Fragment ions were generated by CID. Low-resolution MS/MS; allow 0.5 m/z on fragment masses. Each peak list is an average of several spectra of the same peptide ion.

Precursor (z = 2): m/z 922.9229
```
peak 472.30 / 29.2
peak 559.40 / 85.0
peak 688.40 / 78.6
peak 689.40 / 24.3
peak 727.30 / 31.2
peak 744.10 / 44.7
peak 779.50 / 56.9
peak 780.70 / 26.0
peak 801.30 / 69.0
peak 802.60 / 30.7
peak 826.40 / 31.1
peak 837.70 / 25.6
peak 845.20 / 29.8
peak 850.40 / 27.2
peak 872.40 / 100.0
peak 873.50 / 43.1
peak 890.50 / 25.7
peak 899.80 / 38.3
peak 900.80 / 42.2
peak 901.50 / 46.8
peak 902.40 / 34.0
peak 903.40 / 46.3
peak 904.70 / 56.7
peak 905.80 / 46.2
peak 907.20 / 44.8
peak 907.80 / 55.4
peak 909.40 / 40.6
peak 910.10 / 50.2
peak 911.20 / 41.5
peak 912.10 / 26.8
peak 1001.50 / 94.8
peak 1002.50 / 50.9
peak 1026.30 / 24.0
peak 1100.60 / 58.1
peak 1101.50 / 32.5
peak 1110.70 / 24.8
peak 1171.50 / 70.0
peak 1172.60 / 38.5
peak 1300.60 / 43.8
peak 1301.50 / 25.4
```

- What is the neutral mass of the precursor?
  (m/z − 1.00728) × 2 = 1843.831 Da.

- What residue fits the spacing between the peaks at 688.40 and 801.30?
  The gap is 112.90, which matches leucine or isoleucine (L/I), residue mass 113.08.

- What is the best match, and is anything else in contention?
  - TWAWEAVEALESHC(+57.02)R | 99%

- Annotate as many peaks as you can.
  y3 472.30; y4 559.40; y5 688.40; y5 isotope 689.40; b6-H2O 727.30; y12++ 744.10; y13++ 779.50; y6 801.30; y7 872.40; y7 isotope 873.50; y8 1001.50; y8 isotope 1002.50; b9-H2O 1026.30; y9 1100.60; y9 isotope 1101.50; y10 1171.50; y10 isotope 1172.60; y11 1300.60; y11 isotope 1301.50

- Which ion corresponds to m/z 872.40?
  That peak, m/z 872.40, is y7: the last 7 residues (ALESHCR), charge 1+.

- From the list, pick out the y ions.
  y3, y4, y5, y6, y7, y8, y9, y10, y11, y12 and y13.

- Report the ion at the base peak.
  You are looking at y7 at m/z 872.40, which corresponds to the last 7 residues (ALESHCR), charge 1+.